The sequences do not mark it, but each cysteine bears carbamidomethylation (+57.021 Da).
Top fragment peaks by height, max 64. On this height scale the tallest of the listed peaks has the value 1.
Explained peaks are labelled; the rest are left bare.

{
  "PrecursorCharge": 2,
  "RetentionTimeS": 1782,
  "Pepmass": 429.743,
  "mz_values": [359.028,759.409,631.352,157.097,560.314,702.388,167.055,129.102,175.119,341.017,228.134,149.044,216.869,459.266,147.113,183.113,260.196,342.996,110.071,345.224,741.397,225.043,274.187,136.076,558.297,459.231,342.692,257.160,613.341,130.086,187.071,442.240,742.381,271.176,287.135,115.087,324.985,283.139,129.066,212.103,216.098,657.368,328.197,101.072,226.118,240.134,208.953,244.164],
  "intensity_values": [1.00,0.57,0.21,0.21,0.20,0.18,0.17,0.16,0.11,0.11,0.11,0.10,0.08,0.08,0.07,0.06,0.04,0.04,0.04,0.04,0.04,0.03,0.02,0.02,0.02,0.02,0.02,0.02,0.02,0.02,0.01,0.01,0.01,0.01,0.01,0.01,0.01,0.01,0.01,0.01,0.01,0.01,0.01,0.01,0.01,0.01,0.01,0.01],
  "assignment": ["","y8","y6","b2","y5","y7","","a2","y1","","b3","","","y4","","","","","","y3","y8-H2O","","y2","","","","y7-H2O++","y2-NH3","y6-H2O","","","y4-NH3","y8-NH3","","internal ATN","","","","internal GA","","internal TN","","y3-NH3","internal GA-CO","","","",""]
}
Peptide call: VGAATNAVR, near certain
Molecular formula: C35H63N13O12
Calculated monoisotopic mass: 857.4719 Da
Explained intensity: 51%
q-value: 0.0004
Residues whose order the peaks leave open: none

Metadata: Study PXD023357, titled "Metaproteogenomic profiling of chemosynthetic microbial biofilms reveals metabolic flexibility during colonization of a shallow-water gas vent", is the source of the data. Sample details: organism: microbial mat metagenome (Epsilon- and Gammaproteobacteria); material: filamentous microbial biofilm; setting: shallow-water marine gas vent, about 3 m depth; extract: total protein, Laemmli buffer and urea, in-gel trypsin digest; method: label-free nanoLC-MS/MS, C18, Q Exactive HF, data-dependent acquisition. enzyme=trypsin.